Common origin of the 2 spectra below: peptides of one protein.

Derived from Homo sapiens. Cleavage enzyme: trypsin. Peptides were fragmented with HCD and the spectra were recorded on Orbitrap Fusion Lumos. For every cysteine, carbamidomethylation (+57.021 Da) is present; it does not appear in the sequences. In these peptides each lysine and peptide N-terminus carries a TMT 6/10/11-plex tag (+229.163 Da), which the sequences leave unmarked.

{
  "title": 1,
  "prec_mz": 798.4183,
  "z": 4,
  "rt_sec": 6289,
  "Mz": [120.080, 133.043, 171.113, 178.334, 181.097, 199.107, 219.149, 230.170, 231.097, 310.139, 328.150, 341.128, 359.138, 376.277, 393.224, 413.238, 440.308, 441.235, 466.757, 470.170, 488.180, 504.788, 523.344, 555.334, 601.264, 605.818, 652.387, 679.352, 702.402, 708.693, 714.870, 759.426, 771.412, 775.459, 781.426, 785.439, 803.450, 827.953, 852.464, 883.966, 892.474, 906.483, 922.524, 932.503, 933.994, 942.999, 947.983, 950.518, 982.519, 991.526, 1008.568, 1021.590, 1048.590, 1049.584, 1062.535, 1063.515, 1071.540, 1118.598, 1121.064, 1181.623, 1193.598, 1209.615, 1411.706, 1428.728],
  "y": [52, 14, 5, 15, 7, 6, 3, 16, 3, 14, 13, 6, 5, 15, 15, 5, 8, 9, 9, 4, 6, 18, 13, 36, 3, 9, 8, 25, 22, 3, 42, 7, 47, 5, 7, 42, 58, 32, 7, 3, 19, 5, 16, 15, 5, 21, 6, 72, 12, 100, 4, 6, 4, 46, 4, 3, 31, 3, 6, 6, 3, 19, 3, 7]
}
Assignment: PLDFTFVCPTEIIAFSDRAEEFK, almost certain
Interpreted peaks:
  120.08 imm F
  133.04 imm C(cam)
  171.11 PT-CO internal
  181.10 PT-H2O internal
  199.11 PT internal
  230.17 whole tag
  231.10 TE internal
  310.14 PTE-H2O internal
  328.15 PTE internal
  341.13 CPT-H2O internal
  359.14 CPT internal
  376.28 y1
  440.31 b2
  441.24 PTEI internal
  488.18 CPTE internal
  504.79 y6++
  523.34 y2
  555.33 b3
  605.82 y8++
  652.39 y3
  679.35 y9++
  702.40 b4
  714.87 y10++
  771.41 y11++
  775.46 a5
  781.43 y4
  785.44 b5-H2O
  803.45 b5
  827.95 y12++
  852.46 y5
  883.97 y13-NH3++
  892.47 y13++
  922.52 a6
  932.50 b6-H2O
  933.99 y14-H2O++
  943.00 y14++
  950.52 b6
  982.52 y15-H2O++
  991.53 y15++
  1008.57 y6
  1021.59 a7
  1049.58 b7
  1062.54 y16-H2O++
  1071.54 y16++
  1121.06 y17++
  1181.62 a8
  1193.60 y8-NH3
  1209.62 b8
  1411.71 y10-NH3
  1428.73 y10

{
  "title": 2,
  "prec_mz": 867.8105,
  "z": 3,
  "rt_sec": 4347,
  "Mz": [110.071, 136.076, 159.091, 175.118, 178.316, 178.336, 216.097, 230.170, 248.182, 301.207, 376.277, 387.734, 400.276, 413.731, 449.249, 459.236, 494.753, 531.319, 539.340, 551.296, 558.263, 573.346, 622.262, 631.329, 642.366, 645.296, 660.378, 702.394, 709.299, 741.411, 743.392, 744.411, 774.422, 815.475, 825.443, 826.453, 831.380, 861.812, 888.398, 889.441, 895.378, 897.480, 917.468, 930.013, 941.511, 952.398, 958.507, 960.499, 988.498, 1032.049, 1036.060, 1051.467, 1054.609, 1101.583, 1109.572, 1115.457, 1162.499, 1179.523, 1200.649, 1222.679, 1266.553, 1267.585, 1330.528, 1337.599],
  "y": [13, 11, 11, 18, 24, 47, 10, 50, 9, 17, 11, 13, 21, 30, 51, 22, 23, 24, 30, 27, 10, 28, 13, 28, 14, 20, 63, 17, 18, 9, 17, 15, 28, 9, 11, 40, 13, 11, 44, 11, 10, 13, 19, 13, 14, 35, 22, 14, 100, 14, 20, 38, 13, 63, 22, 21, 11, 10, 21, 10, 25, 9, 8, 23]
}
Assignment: AVMPDGQFKDISLSDYK, almost certain
Interpreted peaks:
  136.08 imm Y
  230.17 whole tag
  301.21 b1
  376.28 y1
  400.28 b2
  531.32 b3
  539.34 y2
  741.41 y4
  743.39 b5
  774.42 b10++
  861.81 precursor-H2O+++
  930.01 y12++
  941.51 y6
  1032.05 b15++
  1036.06 y14++
  1054.61 y7
  1101.58 y15++

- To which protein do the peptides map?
  Peroxiredoxin-1 (PRDX1, Q06830).

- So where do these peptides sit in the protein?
  AVMPDGQFKDISLSDYK (19-35), PLDFTFVCPTEIIAFSDRAEEFK (45-67).

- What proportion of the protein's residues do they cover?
  20%, that is 40 of 199 residues.